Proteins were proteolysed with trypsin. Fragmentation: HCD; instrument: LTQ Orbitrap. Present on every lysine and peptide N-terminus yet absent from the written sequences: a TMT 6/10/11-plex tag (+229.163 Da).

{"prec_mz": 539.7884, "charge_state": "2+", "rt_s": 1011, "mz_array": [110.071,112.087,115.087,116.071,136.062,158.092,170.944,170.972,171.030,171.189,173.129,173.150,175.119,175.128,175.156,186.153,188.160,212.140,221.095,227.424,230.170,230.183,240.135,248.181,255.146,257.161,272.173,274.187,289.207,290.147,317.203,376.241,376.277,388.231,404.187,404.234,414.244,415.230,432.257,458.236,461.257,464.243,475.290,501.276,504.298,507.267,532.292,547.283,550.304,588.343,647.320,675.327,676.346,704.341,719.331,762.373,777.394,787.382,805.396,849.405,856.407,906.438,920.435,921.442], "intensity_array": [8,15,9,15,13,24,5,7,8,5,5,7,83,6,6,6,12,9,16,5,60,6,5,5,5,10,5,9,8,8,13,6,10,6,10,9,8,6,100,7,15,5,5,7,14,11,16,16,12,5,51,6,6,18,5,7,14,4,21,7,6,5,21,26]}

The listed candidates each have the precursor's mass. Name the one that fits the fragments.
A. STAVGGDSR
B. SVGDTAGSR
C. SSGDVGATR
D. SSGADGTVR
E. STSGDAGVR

Candidate D. How many b and y ions match? 3 for A, 3 for B, 5 for C, 12 for D and 5 for E.

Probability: 99%
Identified fragments: 175.119 y1; 274.187 y2; 432.257 y4; 547.283 y5; 762.373 y8; 317.203 b1; 404.234 b2; 461.257 b3; 532.292 b4; 647.320 b5; 704.341 b6; 805.396 b7; 158.092 y1-NH3; 257.161 y2-NH3; 414.244 y4-H2O; 415.230 y4-NH3; 787.382 b7-H2O; 289.207 a1; 376.241 a2; 504.298 a4; 676.346 a6; 777.394 a7; 112.087 imm R-NH3; 230.170 tag ion